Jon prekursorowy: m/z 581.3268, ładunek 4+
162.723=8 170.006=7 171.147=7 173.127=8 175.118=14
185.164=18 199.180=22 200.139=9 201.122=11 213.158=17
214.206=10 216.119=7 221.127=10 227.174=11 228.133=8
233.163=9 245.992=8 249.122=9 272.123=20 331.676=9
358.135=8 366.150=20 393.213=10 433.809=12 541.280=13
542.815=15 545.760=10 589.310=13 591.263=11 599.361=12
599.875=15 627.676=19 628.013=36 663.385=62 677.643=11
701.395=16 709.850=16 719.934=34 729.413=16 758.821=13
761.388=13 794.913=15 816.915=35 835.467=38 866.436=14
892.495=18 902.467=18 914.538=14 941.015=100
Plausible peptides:
#1 ILNTPNC[Carbamidomethyl]ALQIVARLKNNNR, probability 99%
Molecular formula: C98H172N34O29S
Share of listed intensity explained: 53%
Cleavages seen: 10 of 19
Organism: Homo sapiens
Fragment annotation:
162.723=8(?) 170.006=7(?) 171.147=7(?) 173.127=8(?) 175.118=14(y1)
185.164=18(int(IV-CO)) 199.180=22(a2) 200.139=9(int(LN-CO)) 201.122=11(?) 213.158=17(int(IV))
214.206=10(?) 216.119=7(?) 221.127=10(?) 227.174=11(b2) 228.133=8(int(LN))
233.163=9(?) 245.992=8(?) 249.122=9(?) 272.123=20(?) 331.676=9(?)
358.135=8(?) 366.150=20(?) 393.213=10(?) 433.809=12(?) 541.280=13(?)
542.815=15(y9 2+) 545.760=10(?) 589.310=13(?) 591.263=11(?) 599.361=12(y10 2+)
599.875=15(?) 627.676=19(y16 3+) 628.013=36(y16 3+ M+1) 663.385=62(y11 2+) 677.643=11(?)
701.395=16(?) 709.850=16(?) 719.934=34(y12 2+) 729.413=16(?) 758.821=13(?)
761.388=13(?) 794.913=15(?) 816.915=35(?) 835.467=38(y14 2+) 866.436=14(?)
892.495=18(y15 2+) 902.467=18(?) 914.538=14(y7) 941.015=100(y16 2+)

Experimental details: Species: Homo sapiens. Urine proteins processed on an MStern blot membrane plate, digested, analysed by LC-MS/MS on a Q Exactive with a 75 min gradient in DDA mode, 4 ul injection. Experimental condition: material: urine; method: MStern blot, Q Exactive, 75 min gradient, DDA. enzyme=trypsin. Fragmentation by HCD.